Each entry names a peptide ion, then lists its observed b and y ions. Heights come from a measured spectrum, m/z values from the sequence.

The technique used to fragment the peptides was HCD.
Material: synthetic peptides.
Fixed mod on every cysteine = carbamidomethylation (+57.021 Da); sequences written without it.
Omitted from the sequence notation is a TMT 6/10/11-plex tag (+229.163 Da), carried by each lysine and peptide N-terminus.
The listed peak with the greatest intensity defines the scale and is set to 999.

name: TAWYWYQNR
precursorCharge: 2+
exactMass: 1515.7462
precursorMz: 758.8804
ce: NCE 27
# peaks
> 175.119 669 "y1"
> 289.162 130 "y2"
> 331.218 809 "b1"
> 402.255 919 "b2"
> 417.220 150 "y3"
> 580.284 290 "y4"
> 588.334 639 "b3"
> 751.398 999 "b4"
> 766.363 450 "y5"
> 929.426 450 "y6"
> 937.477 709 "b5"
> 1100.540 300 "b6"
> 1115.506 460 "y7"
> 1186.543 589 "y8"
> 1228.599 220 "b7"
> 1342.642 200 "b8"

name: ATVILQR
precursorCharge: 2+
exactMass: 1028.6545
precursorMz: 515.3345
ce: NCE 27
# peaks
> 175.119 999 "y1"
> 301.207 280 "b1"
> 303.178 50 "y2"
> 402.255 140 "b2"
> 416.262 50 "y3"
> 501.323 410 "b3"
> 529.346 80 "y4"
> 614.407 689 "b4"
> 628.414 60 "y5"
> 727.492 410 "b5"
> 729.462 220 "y6"
> 855.550 280 "b6"

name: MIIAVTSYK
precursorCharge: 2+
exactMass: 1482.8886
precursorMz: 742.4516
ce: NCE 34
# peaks
> 361.211 999 "b1"
> 376.276 500 "y1"
> 474.295 949 "b2"
> 539.339 240 "y2"
> 587.379 649 "b3"
> 626.371 340 "y3"
> 658.416 659 "b4"
> 727.419 659 "y4"
> 757.484 420 "b5"
> 826.487 350 "y5"
> 858.532 140 "b6"
> 897.524 490 "y6"
> 945.564 60 "b7"
> 1010.608 340 "y7"
> 1123.692 170 "y8"

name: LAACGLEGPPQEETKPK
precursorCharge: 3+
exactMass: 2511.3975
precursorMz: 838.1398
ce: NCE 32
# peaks
> 343.254 400 "b1"
> 376.276 70 "y1"
> 414.291 350 "b2"
> 415.797 90 "y3^2+"
> 466.321 260 "y4^2+"
> 473.328 999 "y2"
> 485.328 290 "b3"
> 530.842 210 "y5^2+"
> 595.363 110 "y6^2+"
> 645.359 200 "b4"
> 659.393 10 "y7^2+"
> 702.381 380 "b5"
> 707.919 140 "y8^2+"
> 756.445 779 "y9^2+"
> 784.956 839 "y10^2+"
> 815.465 370 "b6"
> 830.586 120 "y3"
> 849.477 170 "y11^2+"
> 906.019 50 "y12^2+"
> 931.634 170 "y4"
> 934.530 190 "y13^2+"
> 944.507 639 "b7"
> 1001.529 729 "b8"
> 1014.545 130 "y14^2+"
> 1020.545 380 "b15^2+"
> 1050.064 160 "y15^2+"
> 1060.677 150 "y5"
> 1085.583 190 "y16^2+"
> 1098.582 40 "b9"
> 1189.719 150 "y6"
> 1317.778 60 "y7"
> 1323.693 30 "b11"
> 1414.831 270 "y8"
> 1452.735 40 "b12"
> 1511.883 70 "y9"
> 1568.905 100 "y10"
> 1581.778 40 "b13"
> 1682.826 30 "b14"
> 1697.947 30 "y11"

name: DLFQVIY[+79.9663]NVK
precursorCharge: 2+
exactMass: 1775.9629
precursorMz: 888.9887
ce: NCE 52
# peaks
> 345.197 999 "b1"
> 376.276 120 "y1"
> 458.281 350 "b2"
> 475.344 30 "y2"
> 589.387 30 "y3"
> 605.350 230 "b3"
> 733.408 180 "b4"
> 832.477 30 "b5"

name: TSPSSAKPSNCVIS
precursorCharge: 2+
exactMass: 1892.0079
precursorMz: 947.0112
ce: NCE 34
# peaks
> 331.218 350 "b1"
> 418.250 420 "b2"
> 559.335 609 "b7^2+"
> 602.335 60 "b4"
> 607.861 20 "b8^2+"
> 651.377 100 "b9^2+"
> 689.367 80 "b5"
> 708.398 290 "b10^2+"
> 738.390 10 "y12^2+"
> 760.404 110 "b6"
> 776.361 110 "y7"
> 788.414 989 "b11^2+"
> 837.948 999 "b12^2+"
> 894.490 679 "b13^2+"
> 1117.662 190 "b7"
> 1133.619 70 "y8"
> 1204.656 30 "y9"
> 1291.688 30 "y10"
> 1301.747 10 "b9"
> 1378.720 10 "y11"
> 1415.789 10 "b10"
> 1475.773 70 "y12"
> 1562.805 40 "y13"

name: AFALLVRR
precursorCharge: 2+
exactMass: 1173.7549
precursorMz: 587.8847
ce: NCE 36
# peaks
> 175.119 999 "y1"
> 301.207 150 "b1"
> 331.220 20 "y2"
> 430.288 20 "y3"
> 448.276 90 "b2"
> 500.829 140 "b7^2+"
> 519.313 140 "b3"
> 543.373 20 "y4"
> 632.397 250 "b4"
> 656.457 30 "y5"
> 727.494 30 "y6"
> 745.481 310 "b5"
> 844.549 210 "b6"
> 874.562 60 "y7"
> 1000.651 380 "b7"

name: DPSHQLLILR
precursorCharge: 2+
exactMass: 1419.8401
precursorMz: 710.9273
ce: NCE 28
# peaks
> 175.119 240 "y1"
> 288.203 30 "y2"
> 345.197 999 "b1"
> 397.703 80 "b5^2+"
> 401.287 40 "y3"
> 442.250 20 "b2"
> 454.245 140 "b6^2+"
> 510.787 190 "b7^2+"
> 514.371 20 "y4"
> 529.282 30 "b3"
> 538.832 120 "y9^2+"
> 567.329 160 "b8^2+"
> 623.871 50 "b9^2+"
> 627.455 30 "y5"
> 666.341 60 "b4"
> 755.514 30 "y6"
> 794.399 30 "b5"
> 892.573 40 "y7"
> 1020.568 40 "b7"
> 1076.657 689 "y9"
> 1133.652 50 "b8"
> 1246.736 70 "b9"